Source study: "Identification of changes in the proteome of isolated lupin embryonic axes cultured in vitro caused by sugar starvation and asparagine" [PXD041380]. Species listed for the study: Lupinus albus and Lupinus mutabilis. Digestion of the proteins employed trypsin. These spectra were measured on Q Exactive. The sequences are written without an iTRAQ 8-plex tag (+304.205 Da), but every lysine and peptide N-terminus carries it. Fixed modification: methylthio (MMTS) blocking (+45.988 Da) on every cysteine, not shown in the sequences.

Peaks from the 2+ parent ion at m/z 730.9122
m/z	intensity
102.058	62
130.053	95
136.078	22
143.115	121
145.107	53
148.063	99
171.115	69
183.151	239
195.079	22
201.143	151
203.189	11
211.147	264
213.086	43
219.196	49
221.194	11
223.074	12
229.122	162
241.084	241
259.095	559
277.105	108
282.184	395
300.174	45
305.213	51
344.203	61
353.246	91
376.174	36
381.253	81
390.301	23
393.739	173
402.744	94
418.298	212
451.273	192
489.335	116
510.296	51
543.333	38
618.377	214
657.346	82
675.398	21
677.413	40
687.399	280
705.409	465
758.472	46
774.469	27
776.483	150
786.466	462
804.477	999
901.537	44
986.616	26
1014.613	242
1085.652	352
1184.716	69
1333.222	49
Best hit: LAESVPLAVEE
Conf.: confident
Alternatives: nothing close
Mods: only the fixed ones
Elemental formula: C58[13C]7H109N14[15N]O22
Mass error: +1.5 ppm
Neutral mass: 1459.810 Da
Residues whose order the peaks leave open: none
Marked peaks: 148.063 y1; 277.105 y2; 376.174 y3; 657.346 y6; 418.298 b1; 489.335 b2; 618.377 b3; 705.409 b4; 804.477 b5; 901.537 b6; 1014.613 b7; 1085.652 b8; 1184.716 b9; 259.095 y2-H2O; 687.399 b4-H2O; 786.466 b5-H2O; 390.301 a1; 677.413 a4; 776.483 a5; 986.616 a7; 183.151 internal-PL-CO; 211.147 internal-PL; 282.184 internal-PLA; 381.253 internal-VPLA; 510.296 internal-PLAVE; 305.213 whole tag